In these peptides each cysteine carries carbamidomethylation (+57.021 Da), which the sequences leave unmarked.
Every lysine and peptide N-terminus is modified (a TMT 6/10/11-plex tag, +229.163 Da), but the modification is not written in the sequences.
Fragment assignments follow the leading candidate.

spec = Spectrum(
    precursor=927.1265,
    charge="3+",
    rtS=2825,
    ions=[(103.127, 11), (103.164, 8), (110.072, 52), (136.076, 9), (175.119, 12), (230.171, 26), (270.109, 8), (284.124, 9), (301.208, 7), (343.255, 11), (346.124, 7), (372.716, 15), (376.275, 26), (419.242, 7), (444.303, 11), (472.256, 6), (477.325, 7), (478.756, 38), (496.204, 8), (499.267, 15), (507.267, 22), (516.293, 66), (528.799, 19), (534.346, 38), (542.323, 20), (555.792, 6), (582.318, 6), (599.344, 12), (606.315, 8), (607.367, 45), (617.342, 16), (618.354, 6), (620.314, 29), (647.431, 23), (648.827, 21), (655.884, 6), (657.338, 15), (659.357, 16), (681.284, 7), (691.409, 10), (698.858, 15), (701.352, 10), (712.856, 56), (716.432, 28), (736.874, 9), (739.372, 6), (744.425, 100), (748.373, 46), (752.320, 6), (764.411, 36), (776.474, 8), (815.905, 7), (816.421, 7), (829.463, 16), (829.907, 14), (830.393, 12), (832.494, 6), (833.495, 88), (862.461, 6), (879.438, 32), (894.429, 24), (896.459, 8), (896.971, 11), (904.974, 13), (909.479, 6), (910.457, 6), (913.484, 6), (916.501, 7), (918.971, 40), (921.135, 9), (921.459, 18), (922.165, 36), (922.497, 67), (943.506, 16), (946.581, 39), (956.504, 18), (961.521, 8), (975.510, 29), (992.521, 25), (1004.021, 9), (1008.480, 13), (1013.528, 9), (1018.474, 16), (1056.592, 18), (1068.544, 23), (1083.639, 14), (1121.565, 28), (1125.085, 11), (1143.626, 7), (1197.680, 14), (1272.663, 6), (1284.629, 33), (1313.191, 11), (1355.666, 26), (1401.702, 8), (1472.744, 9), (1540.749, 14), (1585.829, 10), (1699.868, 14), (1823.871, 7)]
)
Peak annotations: {"744.425": "b_4", "516.293": "y_4", "712.856": "b_11(2+)", "110.072": "H immonium", "748.373": "b_12(2+)", "607.367": "b_3", "478.756": "b_6(2+)", "764.411": "y_6", "1284.629": "y_10", "879.438": "y_7", "620.314": "b_9(2+)", "1121.565": "y_9", "716.432": "a_4", "1355.666": "y_11", "230.171": "cleaved tag", "992.521": "y_8", "894.429": "b_14(2+)", "507.267": "b_7(2+)", "648.827": "b_10(2+)", "956.504": "b_6", "617.342": "y_5", "1018.474": "y_18(2+)", "499.267": "y_4-NH3", "372.716": "b_4(2+)", "829.907": "b_13(2+)", "1540.749": "y_13", "1008.480": "b_16(2+)", "175.119": "y_1", "444.303": "b_2", "343.255": "b_1", "1013.528": "b_7", "136.076": "Y immonium", "284.124": "internal GPE", "270.109": "internal PDG", "496.204": "internal PDGPE", "1823.871": "y_16", "419.242": "y_3", "739.372": "b_12-H2O(2+)", "555.792": "b_8(2+)"}
Interpretation: ITYHPDGPEGQAYEIDFTPPFR
ID confidence: 0.99
Other contenders: none
Modifications: only the fixed ones | Chemical formula: C126[13C]4H184N29[15N]O38 | Intensity explained: 51% | Bond coverage: 19 of 21 | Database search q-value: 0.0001

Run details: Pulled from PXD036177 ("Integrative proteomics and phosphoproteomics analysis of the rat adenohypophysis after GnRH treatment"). In terms of species, the sample is from Rattus norvegicus. Enzymatic digestion was performed using trypsin. Instrument = Q Exactive HF; fragmentation = HCD.